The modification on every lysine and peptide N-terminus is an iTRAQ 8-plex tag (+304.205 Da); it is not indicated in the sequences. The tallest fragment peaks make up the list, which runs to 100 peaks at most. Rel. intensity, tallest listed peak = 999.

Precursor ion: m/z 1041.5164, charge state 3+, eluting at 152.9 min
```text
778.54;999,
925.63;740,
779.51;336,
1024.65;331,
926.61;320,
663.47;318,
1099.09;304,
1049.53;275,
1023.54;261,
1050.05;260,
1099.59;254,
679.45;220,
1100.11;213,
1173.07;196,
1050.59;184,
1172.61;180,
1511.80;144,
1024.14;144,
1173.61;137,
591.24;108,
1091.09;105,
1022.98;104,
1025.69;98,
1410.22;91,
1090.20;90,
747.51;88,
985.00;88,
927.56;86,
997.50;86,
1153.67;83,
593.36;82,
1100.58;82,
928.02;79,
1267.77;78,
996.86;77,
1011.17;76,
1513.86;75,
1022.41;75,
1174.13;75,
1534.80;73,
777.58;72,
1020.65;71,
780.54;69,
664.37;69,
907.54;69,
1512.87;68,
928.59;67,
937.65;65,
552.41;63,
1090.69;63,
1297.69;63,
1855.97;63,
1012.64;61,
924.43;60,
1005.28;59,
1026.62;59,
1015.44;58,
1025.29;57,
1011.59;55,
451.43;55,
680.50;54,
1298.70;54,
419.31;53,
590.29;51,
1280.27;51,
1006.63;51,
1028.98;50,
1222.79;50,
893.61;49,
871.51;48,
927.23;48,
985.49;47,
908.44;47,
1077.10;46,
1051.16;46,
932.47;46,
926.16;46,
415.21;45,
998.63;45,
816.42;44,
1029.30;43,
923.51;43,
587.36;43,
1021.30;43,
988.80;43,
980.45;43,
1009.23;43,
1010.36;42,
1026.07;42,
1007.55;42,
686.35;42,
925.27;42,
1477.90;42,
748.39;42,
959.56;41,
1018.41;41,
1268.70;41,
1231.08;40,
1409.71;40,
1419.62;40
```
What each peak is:
y1 451.43
y2 552.41
y4 778.54
y5 925.63
y6 1024.65
y7 1153.67
y8 1267.77
b1 419.31
b3 663.47
b8 1297.69
b10 1511.80
b12 2+ 871.51
b13 2+ 928.02
b14 2+ 985.00
b15 2+ 1049.53
b16 2+ 1099.09
y6-H2O 1006.63
y10-H2O 1477.90
b10-H2O 2+ 747.51
b16-H2O 2+ 1090.20
b17 2+ or y17-H2O 2+ 1172.61
b3 M+1 664.37
y4 M+1 779.51
y8 M+1 1268.70
b8 M+1 1298.70
b10 M+1 1512.87
Putative peptide: NMIPFDQM[Oxidation]TIDDLNEVFPETK with an M+1 precursor [weak, 40%]; alternatively NM[Oxidation]IPFDQMTIDDLN[Deamidated]EVFPETK [very weak, 30%]; alternatively NMIPFDQM[Oxidation]TIDDLN[Deamidated]EVFPETK [very weak, 5%]; alternatively N[Deamidated]MIPFDQM[Oxidation]TIDDLNEVFPETK [very weak, 5%]; alternatively other [very weak, 20%]
Observed mass: 3121.527 Da (M+1 peak)

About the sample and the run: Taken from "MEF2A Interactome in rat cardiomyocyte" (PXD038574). Organism of origin: Rattus norvegicus. Cleaved with trypsin. These are CID spectra acquired on Orbitrap Fusion. Fragment m/z values are accurate only to about 0.5.